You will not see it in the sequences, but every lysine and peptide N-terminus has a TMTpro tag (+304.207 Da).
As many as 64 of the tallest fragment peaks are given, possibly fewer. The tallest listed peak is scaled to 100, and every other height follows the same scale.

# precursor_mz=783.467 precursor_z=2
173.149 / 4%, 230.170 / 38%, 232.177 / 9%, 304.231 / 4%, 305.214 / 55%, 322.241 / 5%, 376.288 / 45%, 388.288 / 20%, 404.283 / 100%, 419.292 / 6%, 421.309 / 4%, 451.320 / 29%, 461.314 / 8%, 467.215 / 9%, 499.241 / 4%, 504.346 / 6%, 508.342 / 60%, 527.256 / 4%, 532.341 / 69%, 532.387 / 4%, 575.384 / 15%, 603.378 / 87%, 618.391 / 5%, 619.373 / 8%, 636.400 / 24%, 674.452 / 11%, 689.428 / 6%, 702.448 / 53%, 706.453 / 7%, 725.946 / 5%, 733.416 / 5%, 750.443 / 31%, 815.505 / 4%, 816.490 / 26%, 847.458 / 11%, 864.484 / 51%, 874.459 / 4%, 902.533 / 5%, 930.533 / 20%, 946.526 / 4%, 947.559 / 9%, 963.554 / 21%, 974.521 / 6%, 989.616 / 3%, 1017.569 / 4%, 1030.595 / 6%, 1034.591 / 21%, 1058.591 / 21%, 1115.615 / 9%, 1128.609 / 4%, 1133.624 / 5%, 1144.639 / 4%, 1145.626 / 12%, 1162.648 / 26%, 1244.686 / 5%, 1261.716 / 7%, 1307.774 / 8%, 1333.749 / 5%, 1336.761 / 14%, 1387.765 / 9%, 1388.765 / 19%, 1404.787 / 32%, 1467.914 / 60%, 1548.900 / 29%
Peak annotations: [(451.320, "y(1) +K"), (508.342, "y(2) +G"), (636.400, "y(3) +Q"), (750.443, "y(4) +N"), (864.484, "y(5) +N"), (963.554, "y(6) +V"), (1034.591, "y(7) +A"), (1162.648, "y(8) +Q"), (404.283, "b(1) +V"), (532.341, "b(2) +Q"), (603.378, "b(3) +A"), (702.448, "b(4) +V"), (816.490, "b(5) +N"), (930.533, "b(6) +N"), (1058.591, "b(7) +Q"), (1115.615, "b(8) +G"), (618.391, "y(3)-H2O"), (619.373, "y(3)-NH3"), (733.416, "y(4)-NH3"), (847.458, "y(5)-NH3"), (946.526, "y(6)-NH3"), (1017.569, "y(7)-NH3"), (1145.626, "y(8)-NH3"), (376.288, "a(1)"), (504.346, "a(2)"), (575.384, "a(3)"), (674.452, "a(4)"), (902.533, "a(6)"), (1030.595, "a(7)"), (305.214, "tag ion")]
Proposed sequence: VQAVNNQGK
Confidence in the match: 0.99
Mods: only the fixed ones | Chemical formula: C55[13C]14H118N16[15N]4O20 | Theoretical neutral mass: 1564.9182 Da | Matched intensity: 70% | Cleavages seen: 8 of 8 | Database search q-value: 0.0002 | From protein: Neural cell adhesion molecule L1 (L1cam, P11627) | Location: 787-795 | Residues whose order the peaks leave open: none

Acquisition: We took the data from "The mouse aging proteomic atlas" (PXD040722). Sample organism: Mus musculus. Sample conditions: strain: C57BL/6J; genotype: wild type; mixed in run: ages 6, 15, 24 and 30 months. Peptides were generated by digestion with trypsin. The mass spectrometer used for acquisition was Orbitrap Fusion Lumos.